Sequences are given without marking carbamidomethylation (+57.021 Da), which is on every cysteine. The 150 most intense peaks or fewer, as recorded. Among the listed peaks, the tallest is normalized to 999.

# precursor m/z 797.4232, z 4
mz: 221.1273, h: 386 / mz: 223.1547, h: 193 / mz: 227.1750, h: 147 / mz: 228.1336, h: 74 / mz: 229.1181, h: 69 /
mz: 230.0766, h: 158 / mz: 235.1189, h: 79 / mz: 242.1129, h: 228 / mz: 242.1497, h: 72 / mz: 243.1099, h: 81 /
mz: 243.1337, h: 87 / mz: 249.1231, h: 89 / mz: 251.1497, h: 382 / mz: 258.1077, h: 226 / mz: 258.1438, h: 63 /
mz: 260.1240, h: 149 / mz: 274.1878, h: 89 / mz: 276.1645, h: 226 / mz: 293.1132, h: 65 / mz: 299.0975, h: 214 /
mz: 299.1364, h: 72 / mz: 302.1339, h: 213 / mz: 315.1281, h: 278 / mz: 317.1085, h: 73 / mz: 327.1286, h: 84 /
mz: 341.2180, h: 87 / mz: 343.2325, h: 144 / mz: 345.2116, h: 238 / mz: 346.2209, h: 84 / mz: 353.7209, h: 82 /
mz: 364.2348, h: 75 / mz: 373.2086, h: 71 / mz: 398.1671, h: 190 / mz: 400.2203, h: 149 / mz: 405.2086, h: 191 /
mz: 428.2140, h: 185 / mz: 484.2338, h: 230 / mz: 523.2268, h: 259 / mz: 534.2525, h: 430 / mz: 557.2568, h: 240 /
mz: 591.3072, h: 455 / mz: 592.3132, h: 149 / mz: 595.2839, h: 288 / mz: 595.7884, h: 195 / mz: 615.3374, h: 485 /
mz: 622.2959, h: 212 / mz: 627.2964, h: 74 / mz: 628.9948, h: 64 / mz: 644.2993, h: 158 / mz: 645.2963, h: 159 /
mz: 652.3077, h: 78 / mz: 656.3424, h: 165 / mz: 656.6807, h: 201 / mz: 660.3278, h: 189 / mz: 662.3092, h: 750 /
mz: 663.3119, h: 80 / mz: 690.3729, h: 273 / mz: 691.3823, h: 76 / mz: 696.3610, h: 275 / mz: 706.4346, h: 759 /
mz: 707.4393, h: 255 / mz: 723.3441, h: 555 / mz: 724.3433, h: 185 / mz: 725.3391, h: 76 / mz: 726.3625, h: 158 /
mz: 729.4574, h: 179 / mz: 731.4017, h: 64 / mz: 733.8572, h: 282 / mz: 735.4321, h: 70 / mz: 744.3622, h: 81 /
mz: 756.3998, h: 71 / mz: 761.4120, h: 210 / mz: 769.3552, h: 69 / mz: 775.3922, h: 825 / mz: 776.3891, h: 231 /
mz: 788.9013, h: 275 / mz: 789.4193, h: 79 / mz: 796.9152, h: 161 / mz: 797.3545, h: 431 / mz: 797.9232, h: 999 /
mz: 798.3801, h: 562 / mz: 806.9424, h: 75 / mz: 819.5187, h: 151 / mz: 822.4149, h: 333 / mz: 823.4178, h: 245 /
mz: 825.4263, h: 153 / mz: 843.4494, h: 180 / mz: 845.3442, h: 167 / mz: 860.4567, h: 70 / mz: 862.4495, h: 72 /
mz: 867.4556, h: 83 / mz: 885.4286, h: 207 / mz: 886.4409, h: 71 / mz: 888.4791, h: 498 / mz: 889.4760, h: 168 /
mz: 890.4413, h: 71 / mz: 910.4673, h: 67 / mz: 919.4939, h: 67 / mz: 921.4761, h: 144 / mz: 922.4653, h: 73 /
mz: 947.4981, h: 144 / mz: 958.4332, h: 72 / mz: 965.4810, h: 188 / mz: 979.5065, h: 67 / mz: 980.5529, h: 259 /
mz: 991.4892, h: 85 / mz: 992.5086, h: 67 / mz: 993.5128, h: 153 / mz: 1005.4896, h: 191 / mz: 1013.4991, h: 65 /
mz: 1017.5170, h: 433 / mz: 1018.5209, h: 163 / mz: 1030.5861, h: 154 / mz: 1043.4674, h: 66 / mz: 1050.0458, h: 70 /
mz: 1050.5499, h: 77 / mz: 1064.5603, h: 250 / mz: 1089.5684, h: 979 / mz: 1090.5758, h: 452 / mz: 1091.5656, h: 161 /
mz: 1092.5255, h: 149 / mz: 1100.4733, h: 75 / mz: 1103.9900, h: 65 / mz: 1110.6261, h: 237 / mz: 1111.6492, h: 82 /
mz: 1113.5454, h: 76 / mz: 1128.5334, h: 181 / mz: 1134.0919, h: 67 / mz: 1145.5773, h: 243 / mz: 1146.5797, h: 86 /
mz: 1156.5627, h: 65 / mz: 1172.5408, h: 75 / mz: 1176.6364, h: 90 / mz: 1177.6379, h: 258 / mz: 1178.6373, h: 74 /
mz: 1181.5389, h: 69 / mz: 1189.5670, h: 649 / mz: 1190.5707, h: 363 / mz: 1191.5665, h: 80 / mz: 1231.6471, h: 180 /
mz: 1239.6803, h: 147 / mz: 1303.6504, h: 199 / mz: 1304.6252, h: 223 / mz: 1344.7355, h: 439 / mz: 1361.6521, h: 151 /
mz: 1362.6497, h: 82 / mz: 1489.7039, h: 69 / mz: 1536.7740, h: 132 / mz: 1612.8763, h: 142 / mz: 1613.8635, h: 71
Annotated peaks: 523.2268 (y4); 622.2959 (y5); 723.3441 (y6); 822.4149 (y7); 921.4761 (y8); 992.5086 (y9); 1089.5684 (y10); 484.2338 (b9^2); 1536.7740 (b15); 1304.6252 (b13-H2O); 724.3433 (y6 iso1); 823.4178 (y7 iso1); 1090.5758 (y10 iso1)
Interpretation: FPSNSPVTHVAANTLPHLTIPAVVTVTCSR
Match confidence: high
Other possibilities: none found
Modifications: only the fixed ones
Monoisotopic mass: 3185.6656 Da
Explained intensity: 14%
Cleavages seen: 9 of 29
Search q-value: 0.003
Protein match: Neurobeachin (Nbea, Q9EPN1)
Location: 2583-2612
Species: Mus musculus
Observed mass: 3185.664 Da
Order taken from the database: F1-H9, V10-L15, P16-I20, T27-R30

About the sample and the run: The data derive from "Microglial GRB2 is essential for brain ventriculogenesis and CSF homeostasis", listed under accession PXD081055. The material is from Mus musculus. Recorded for this sample: material: whole brain; genotype: wild type (Grb2 fl/fl control). The peptides come from proteins digested with trypsin. The measurements used Q Exactive Plus as the mass spectrometer and HCD for fragmentation.